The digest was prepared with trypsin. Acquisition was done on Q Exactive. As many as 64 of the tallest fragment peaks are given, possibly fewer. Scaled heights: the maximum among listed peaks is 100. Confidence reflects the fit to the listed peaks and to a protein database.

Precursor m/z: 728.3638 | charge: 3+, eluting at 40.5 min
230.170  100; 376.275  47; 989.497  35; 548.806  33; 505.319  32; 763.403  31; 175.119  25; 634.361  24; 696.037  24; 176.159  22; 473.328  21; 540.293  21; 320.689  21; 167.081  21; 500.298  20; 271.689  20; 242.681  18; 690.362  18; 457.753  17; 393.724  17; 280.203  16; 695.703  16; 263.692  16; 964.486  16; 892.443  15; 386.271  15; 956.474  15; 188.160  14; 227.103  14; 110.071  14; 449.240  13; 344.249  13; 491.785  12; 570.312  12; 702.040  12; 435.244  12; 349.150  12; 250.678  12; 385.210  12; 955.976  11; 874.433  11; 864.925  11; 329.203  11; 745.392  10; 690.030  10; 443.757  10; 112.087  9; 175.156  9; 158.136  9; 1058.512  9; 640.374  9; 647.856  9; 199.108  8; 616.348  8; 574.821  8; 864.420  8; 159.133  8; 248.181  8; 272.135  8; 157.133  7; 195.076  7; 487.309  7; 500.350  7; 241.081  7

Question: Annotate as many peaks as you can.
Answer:
m/z 112.087: R-NH3 immonium
m/z 230.170: cleaved tag
m/z 271.689: b2++
m/z 320.689: b3-NH3++
m/z 329.203: b3++
m/z 376.275: y1+
m/z 385.210: b4-NH3++
m/z 386.271: b1+
m/z 393.724: b4++
m/z 449.240: b5-NH3++
m/z 457.753: b5++
m/z 487.309: y2-H2O+
m/z 505.319: y2+
m/z 548.806: b7-H3PO4++
m/z 616.348: y3-H2O+
m/z 634.361: y3+
m/z 640.374: b3-NH3+
m/z 695.703: p-H3PO4+++
m/z 696.037: p-H3PO4+++ 13C
m/z 745.392: y4-H2O+
m/z 763.403: y4+
m/z 874.433: y5-H2O+
m/z 892.443: y5+
m/z 989.497: y6+
m/z 1058.512: y7-H3PO4+

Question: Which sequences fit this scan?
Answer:
  (+229.16)-RRDEQLS(+79.97)PEEEEK(+229.16) (confidence 0.99)

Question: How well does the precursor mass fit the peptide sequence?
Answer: Computed m/z 728.3630, giving +1.0 ppm error.